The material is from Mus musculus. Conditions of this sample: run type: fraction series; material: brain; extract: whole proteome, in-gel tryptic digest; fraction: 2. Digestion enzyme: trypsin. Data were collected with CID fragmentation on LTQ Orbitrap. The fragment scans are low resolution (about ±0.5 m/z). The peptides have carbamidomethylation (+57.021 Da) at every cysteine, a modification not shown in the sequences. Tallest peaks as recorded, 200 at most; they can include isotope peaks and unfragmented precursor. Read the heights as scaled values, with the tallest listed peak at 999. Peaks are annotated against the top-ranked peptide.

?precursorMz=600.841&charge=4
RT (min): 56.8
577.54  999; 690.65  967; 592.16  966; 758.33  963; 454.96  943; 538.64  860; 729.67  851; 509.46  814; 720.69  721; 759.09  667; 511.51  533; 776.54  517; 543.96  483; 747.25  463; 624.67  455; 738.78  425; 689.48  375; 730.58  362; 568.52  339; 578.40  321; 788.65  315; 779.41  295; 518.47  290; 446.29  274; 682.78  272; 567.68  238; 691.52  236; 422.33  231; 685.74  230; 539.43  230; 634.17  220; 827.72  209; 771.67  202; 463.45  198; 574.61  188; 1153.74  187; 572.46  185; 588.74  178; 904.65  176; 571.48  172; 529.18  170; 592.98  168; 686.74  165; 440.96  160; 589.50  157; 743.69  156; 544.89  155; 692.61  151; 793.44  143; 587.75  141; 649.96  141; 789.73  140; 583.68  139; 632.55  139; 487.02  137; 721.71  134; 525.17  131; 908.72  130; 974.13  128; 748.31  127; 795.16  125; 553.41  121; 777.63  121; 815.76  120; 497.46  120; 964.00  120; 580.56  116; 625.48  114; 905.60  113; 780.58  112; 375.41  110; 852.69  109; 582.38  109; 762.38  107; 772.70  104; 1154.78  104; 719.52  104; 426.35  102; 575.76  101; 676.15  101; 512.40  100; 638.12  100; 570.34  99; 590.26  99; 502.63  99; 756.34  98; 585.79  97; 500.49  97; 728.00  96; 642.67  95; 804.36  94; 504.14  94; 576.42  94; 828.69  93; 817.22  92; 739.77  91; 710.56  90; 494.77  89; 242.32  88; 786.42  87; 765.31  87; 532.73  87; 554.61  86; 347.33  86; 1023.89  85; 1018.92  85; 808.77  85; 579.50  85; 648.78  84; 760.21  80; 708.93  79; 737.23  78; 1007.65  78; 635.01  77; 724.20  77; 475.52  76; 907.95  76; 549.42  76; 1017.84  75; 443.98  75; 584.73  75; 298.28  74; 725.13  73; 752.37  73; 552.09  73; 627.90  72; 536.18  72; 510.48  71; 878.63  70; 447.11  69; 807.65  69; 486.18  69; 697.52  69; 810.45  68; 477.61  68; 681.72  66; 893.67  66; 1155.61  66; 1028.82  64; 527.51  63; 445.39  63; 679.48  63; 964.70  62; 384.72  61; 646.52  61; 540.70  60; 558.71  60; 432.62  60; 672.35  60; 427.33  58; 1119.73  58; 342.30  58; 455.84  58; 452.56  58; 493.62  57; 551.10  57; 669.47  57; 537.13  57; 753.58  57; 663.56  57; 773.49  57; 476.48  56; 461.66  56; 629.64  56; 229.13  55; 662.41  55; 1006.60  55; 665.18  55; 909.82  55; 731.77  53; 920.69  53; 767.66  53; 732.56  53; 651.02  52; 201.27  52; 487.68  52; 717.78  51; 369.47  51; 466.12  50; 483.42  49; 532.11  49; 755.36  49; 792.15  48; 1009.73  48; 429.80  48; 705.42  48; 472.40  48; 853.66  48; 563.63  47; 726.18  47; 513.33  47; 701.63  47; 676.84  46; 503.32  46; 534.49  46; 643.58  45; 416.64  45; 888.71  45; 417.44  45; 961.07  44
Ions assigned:
| m/z | ion |
|---|---|
| 242.32 | b2 |
| 347.33 | y3 |
| 454.96 | b8^2 |
| 511.51 | b9^2 |
| 538.64 | b14^3 |
| 577.54 | y10^2 |
| 624.67 | b11^2 |
| 634.17 | y11^2 |
| 689.48 | y6 |
| 690.65 | y12^2 |
| 720.69 | y19^3 |
| 729.67 | b13-18^2 |
| 738.78 | b13^2 |
| 747.25 | y13^2 |
| 758.33 | y20^3 |
| 788.65 | y7 |
| 789.73 | y7 isotope |
| 815.76 | y14^2 |
| 1153.74 | y10 |
| 1154.78 | y10 isotope |
Proposed peptide: KLNVSTQHILIPMHVNVELSK, 0.99
Bond coverage: 11 of 20; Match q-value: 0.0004; Protein: Intermembrane lipid transfer protein VPS13A (Vps13a, Q5H8C4); Residues: 730-750; Neutral mass: 2399.335 Da; Order not shown by the fragments: N3-Q7, P12-M13, N16-E18, L19-K21